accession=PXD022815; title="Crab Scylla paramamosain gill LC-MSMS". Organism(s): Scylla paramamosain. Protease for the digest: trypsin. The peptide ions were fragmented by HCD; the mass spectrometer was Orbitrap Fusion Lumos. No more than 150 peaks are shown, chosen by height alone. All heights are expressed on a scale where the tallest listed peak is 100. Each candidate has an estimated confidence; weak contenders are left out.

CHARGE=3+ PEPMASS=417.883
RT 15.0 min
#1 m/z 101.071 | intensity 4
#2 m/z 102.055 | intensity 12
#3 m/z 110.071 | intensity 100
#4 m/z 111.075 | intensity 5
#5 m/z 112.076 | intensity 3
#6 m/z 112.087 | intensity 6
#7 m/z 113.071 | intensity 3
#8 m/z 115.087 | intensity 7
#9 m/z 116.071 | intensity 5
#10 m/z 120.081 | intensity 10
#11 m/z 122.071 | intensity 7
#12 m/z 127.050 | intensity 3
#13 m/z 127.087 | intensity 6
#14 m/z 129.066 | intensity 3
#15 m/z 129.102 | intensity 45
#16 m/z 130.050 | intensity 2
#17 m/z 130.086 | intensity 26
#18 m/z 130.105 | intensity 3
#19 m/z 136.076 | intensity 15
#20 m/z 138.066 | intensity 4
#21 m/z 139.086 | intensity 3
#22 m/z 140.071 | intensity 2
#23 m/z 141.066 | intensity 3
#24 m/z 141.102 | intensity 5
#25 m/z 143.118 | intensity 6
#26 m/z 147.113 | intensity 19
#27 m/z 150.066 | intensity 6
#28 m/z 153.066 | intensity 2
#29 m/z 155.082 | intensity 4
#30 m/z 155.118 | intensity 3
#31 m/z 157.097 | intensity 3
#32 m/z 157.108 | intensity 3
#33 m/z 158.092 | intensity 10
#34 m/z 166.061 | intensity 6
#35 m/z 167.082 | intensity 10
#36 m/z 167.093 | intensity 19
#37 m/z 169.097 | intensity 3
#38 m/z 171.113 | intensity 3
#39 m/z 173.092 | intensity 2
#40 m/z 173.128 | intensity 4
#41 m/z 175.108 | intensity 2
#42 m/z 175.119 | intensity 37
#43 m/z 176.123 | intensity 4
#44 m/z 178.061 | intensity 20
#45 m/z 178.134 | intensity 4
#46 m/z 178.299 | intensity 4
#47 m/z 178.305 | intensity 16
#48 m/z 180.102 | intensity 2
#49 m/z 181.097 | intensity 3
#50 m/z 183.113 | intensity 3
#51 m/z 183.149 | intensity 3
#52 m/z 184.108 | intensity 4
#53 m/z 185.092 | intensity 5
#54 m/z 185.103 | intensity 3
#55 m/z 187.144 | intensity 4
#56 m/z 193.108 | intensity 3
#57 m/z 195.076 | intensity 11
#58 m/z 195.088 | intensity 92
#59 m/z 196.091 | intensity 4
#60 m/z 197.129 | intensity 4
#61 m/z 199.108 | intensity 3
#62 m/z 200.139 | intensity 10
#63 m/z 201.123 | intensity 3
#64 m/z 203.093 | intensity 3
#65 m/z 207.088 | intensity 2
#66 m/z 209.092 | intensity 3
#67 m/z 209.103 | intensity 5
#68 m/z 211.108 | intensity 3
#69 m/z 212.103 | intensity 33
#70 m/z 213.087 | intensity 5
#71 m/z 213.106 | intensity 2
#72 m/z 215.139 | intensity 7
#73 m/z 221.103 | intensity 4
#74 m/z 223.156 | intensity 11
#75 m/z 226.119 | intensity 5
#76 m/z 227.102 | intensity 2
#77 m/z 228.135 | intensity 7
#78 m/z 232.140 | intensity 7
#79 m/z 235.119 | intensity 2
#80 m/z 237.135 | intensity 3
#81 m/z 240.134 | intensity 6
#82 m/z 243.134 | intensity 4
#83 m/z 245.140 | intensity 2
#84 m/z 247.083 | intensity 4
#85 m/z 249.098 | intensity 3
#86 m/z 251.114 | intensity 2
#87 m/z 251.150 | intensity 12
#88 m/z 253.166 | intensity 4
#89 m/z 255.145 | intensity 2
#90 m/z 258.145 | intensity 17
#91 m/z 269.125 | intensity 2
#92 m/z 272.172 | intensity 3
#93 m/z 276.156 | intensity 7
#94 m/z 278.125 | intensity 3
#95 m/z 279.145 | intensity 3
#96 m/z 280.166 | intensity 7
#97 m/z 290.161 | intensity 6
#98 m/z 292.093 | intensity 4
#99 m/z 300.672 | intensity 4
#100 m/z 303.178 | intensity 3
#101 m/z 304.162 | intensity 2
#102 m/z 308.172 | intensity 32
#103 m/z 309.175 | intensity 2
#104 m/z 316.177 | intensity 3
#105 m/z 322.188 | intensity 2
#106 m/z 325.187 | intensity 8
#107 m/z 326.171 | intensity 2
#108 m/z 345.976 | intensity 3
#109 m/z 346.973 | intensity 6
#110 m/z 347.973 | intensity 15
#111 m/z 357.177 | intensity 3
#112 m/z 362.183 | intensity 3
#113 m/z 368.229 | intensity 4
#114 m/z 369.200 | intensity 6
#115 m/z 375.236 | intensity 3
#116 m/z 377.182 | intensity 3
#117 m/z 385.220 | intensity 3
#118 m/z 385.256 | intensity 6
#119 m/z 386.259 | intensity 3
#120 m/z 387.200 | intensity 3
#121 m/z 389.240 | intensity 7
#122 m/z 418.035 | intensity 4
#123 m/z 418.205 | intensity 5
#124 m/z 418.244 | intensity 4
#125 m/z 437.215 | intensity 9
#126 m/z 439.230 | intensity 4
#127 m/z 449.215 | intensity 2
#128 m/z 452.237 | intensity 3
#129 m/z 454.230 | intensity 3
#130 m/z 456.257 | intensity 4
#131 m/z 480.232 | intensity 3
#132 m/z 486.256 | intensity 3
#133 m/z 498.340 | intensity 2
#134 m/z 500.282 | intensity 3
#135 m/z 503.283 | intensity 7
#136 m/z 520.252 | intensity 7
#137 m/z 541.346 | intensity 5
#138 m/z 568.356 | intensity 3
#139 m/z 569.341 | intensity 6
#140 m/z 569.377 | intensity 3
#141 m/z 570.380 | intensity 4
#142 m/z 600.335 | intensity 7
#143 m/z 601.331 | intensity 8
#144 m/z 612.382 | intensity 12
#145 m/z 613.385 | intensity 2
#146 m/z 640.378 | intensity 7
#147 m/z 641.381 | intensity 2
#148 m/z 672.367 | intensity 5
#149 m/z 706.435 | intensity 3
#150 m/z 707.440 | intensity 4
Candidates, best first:
1) GHLETNPNLEK 0.99
Modified residues: none
Chemical formula: C53H86N16O19
Theoretical neutral mass: 1250.6255 Da
Matched intensity: 42%
Bonds covered: 8 of 10
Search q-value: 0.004
Explained peaks: imm. E = 102.055 | imm. H = 110.071 | imm. H isotope = 111.075 | y1-H2O = 129.102 | y1-NH3 = 130.086 | y1-H2O isotope = 130.105 | y1 = 147.113 | a2 = 167.093 | b2 = 195.088 | b2 isotope = 196.091 | y2-H2O = 258.145 | y2 = 276.156 | b3-H2O = 290.161 | y5++ = 300.672 | b3 = 308.172 | b3 isotope = 309.175 | internal-PNL = 325.187 | internal-NLE = 357.177 | y3 = 389.240 | b4 = 437.215 | internal-NPNL = 439.230 | internal-PNLE = 454.230 | b9-NH3++ = 480.232 | y4-NH3 = 486.256 | y4 = 503.283 | b5-H2O = 520.252 | y5 = 600.335